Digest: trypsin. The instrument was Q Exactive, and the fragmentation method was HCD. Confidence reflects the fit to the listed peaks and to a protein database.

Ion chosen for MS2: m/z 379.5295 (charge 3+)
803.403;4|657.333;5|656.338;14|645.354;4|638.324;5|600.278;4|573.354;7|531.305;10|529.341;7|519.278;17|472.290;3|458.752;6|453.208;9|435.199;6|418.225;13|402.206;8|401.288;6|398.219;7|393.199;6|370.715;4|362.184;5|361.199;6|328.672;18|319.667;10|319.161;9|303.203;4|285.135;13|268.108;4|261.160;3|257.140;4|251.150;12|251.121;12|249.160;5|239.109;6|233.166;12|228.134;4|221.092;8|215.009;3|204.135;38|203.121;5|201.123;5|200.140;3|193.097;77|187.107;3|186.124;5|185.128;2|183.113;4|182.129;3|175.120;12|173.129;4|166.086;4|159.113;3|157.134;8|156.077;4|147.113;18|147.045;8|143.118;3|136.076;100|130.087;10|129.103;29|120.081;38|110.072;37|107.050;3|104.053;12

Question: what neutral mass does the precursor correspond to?
From (m/z − 1.00728) × 3 we get 1135.567 Da.

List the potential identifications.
{"GYLFHTVDGK": "firm"}

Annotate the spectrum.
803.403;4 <y7>|657.333;5 <?>|656.338;14 <y6>|645.354;4 <?>|638.324;5 <y6-H2O>|600.278;4 <?>|573.354;7 <?>|531.305;10 <?>|529.341;7 <?>|519.278;17 <y5>|472.290;3 <?>|458.752;6 <y8++>|453.208;9 <int. HTVD>|435.199;6 <?>|418.225;13 <y4>|402.206;8 <y7++>|401.288;6 <?>|398.219;7 <int. LFH>|393.199;6 <y7-H2O++>|370.715;4 <?>|362.184;5 <?>|361.199;6 <?>|328.672;18 <y6++>|319.667;10 <y6-H2O++>|319.161;9 <y3>|303.203;4 <?>|285.135;13 <int. FH>|268.108;4 <?>|261.160;3 <int. LF>|257.140;4 <int. FH-CO>|251.150;12 <?>|251.121;12 <?>|249.160;5 <?>|239.109;6 <?>|233.166;12 <int. LF-CO>|228.134;4 <?>|221.092;8 <b2>|215.009;3 <?>|204.135;38 <y2>|203.121;5 <?>|201.123;5 <int. TV>|200.140;3 <?>|193.097;77 <a2>|187.107;3 <y2-NH3>|186.124;5 <y2-H2O>|185.128;2 <?>|183.113;4 <int. TV-H2O>|182.129;3 <?>|175.120;12 <?>|173.129;4 <int. TV-CO>|166.086;4 <?>|159.113;3 <?>|157.134;8 <?>|156.077;4 <?>|147.113;18 <y1>|147.045;8 <?>|143.118;3 <?>|136.076;100 <Y immonium>|130.087;10 <y1-NH3>|129.103;29 <y1-H2O>|120.081;38 <F immonium>|110.072;37 <H immonium>|107.050;3 <?>|104.053;12 <?>

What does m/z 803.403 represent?
You are looking at y7 at m/z 803.403, which corresponds to the last 7 residues (FHTVDGK), charge 1+.

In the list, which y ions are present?
y1, y2, y3, y4, y5, y6, y7 and y8.